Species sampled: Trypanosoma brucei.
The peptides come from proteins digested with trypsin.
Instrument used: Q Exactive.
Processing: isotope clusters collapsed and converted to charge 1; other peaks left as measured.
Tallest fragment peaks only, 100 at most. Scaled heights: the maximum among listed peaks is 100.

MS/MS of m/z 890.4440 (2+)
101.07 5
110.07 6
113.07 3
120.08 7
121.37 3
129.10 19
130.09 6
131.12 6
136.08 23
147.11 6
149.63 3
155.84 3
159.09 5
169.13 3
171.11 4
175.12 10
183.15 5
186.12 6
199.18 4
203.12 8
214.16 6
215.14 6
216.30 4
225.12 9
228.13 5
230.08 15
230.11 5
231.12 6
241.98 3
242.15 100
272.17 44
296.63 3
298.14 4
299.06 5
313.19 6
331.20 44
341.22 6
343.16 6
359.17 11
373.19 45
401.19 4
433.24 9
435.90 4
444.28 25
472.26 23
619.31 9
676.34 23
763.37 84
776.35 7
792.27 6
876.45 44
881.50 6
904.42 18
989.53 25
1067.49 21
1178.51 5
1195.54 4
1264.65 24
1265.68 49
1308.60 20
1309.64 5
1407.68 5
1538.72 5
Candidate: IQMVLQYSEEDLPSK
Reliability: very strong, 99%
Molecular formula: C78H126N18O27S; Explained intensity: 50%; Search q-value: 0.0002; Species: Trypanosoma brucei; Stretches of unproven order: I1-Q2, S8-D11, P13-S14
Fragment matches: 101.07 -> imm Q; 129.10 -> y1-H2O; 130.09 -> y1-NH3; 136.08 -> imm Y; 147.11 -> y1; 203.12 -> internal-MV-CO; 214.16 -> a2; 225.12 -> b2-NH3; 231.12 -> internal-MV; 242.15 -> b2; 313.19 -> y3-H2O; 331.20 -> y3; 341.22 -> internal-VLQ; 359.17 -> internal-QMV; 373.19 -> b3; 444.28 -> y4; 472.26 -> b4; 876.45 -> b7; 904.42 -> y8; 1067.49 -> y9; 1178.51 -> y10-NH3; 1195.54 -> y10; 1407.68 -> y12; 1538.72 -> y13